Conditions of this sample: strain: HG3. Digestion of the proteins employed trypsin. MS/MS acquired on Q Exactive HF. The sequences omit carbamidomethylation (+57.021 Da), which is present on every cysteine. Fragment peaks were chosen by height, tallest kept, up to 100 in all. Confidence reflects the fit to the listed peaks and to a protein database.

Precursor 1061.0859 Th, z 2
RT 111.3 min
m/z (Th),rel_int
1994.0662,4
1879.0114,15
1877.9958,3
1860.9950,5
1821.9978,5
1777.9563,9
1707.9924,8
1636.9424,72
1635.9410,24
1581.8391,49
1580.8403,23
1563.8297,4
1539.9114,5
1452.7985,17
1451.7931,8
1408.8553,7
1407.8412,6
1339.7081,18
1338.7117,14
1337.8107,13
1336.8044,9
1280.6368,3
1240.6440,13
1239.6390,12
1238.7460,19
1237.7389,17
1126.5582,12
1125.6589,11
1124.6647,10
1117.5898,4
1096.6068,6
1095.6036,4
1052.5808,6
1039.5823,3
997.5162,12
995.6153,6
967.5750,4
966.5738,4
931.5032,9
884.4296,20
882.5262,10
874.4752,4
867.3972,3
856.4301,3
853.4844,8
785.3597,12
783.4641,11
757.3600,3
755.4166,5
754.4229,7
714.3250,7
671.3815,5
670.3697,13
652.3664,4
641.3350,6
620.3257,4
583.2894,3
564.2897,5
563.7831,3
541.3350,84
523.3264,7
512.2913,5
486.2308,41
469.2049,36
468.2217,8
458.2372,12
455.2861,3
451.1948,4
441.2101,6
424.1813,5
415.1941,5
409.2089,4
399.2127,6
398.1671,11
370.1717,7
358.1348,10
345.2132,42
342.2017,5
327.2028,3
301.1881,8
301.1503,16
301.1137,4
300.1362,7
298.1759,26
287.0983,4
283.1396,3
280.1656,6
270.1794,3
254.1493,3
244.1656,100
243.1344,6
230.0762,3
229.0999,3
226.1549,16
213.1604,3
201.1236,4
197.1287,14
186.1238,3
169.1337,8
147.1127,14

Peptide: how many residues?
Residues: 20.

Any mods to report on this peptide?
The answer is no.

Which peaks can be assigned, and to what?
147.1127: y1, 169.1337: internal PV-CO, 186.1238: b2, 197.1287: internal PV, 201.1236: internal VT, 213.1604: internal VI, 226.1549: y2-H2O, 229.0999: internal PM, 230.0762: internal DN, 243.1344: internal IE, 244.1656: y2, 280.1656: internal PVT-H2O, 283.1396: b3-H2O, 287.0983: internal GDN, 298.1759: internal PVT, 300.1362: internal APM, 301.1137: internal DNA, 301.1503: b3, 327.2028: y3-H2O, 342.2017: internal VIE, 345.2132: y3, 358.1348: internal GDNA, 398.1671: b4-NH3, 415.1941: b4, 455.2861: internal VIEL, 458.2372: a5, 468.2217: b5-H2O, 469.2049: b5-NH3, 486.2308: b5, 512.2913: internal PMAVI, 523.3264: y5-H2O, 541.3350: y5, 563.7831: b11++, 564.2897: b11++ isotope, 583.2894: b6, 620.3257: b12++, 641.3350: internal PMAVIE, 652.3664: y6-H2O, 670.3697: y6, 714.3250: b7, 783.4641: y7, 785.3597: b8, 856.4301: a9, 867.3972: b9-NH3, 882.5262: y8, 884.4296: b9, 995.6153: y9, 997.5162: b10, 1052.5808: parent-NH3++, 1124.6647: y10, 1125.6589: y10 isotope, 1126.5582: b11, 1237.7389: y11, 1238.7460: y11 isotope, 1239.6390: b12, 1240.6440: b12 isotope, 1336.8044: y12, 1337.8107: y12 isotope, 1338.7117: b13, 1339.7081: b13 isotope, 1407.8412: y13, 1408.8553: y13 isotope, 1451.7931: b14, 1580.8403: b15, 1635.9410: y15, 1860.9950: b18-NH3, 1877.9958: b18

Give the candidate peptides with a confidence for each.
#1 KGDNAPMAVIELVLEPVTPK 99%

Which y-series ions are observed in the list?
y1, y2, y3, y5, y6, y7, y8, y9, y10, y11, y12, y13 and y15.

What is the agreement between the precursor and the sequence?
Error +1.0 ppm vs. calculated m/z 1061.0848.

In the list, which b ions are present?
b2, b3, b4, b5, b6, b7, b8, b9, b10, b11, b12, b13, b14, b15 and b18.

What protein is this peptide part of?
Large ribosomal subunit protein bL17 (rplQ, A0A4Y4B5E9, Microbacterium maritypicum), residues 104 to 123.